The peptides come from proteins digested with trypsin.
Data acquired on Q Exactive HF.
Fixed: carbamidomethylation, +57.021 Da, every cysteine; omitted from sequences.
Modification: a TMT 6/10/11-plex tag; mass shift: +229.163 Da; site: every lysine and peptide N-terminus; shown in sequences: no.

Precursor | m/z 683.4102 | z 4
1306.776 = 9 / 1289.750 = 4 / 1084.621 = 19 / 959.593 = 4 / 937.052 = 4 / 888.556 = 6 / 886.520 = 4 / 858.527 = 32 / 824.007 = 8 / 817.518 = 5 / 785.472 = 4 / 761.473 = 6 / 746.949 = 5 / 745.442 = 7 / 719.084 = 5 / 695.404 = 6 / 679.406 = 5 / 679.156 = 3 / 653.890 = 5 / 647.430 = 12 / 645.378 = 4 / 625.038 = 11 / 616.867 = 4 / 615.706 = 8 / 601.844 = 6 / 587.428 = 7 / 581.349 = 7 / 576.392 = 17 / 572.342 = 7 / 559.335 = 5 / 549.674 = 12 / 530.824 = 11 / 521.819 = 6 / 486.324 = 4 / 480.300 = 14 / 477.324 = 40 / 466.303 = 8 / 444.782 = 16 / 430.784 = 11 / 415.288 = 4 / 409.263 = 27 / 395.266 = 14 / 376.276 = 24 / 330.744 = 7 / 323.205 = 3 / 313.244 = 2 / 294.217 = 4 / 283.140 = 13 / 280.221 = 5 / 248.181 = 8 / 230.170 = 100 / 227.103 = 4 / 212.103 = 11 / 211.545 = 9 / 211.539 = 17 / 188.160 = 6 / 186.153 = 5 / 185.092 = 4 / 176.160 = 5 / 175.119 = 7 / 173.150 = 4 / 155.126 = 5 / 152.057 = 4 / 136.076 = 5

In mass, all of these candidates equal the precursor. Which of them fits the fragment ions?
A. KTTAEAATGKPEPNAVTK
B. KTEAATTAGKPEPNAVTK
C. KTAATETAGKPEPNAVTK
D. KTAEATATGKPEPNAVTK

Best fit: B
Matches among the b and y ions: 22 for A, 28 for B, 22 for C and 24 for D.

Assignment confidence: secure
Fragment ions: 212.103 is int PN, 227.103 is int PE, 230.170 is cleaved tag, 283.140 is int PNA, 294.217 is b1^2, 376.276 is y1, 409.263 is b3^2, 415.288 is int GK, 444.782 is b4^2, 477.324 is y2, 480.300 is b5^2, 486.324 is int AGK, 521.819 is b6-H2O^2, 530.824 is b6^2, 549.674 is b10^3, 572.342 is b7-H2O^2, 576.392 is y3, 581.349 is b7^2, 587.428 is b1, 616.867 is b8^2, 625.038 is b12^3, 645.378 is b9^2, 647.430 is y4, 679.156 is prec-NH3^4, 679.406 is prec-NH3^4 iso1, 695.404 is b14^3, 719.084 is b15^3, 761.473 is y5, 785.472 is y11^2, 817.518 is b3, 824.007 is b10^2, 858.527 is y6, 886.520 is y13^2, 888.556 is b4, 937.052 is b12^2, 959.593 is b5, 1084.621 is y8, 1289.750 is b9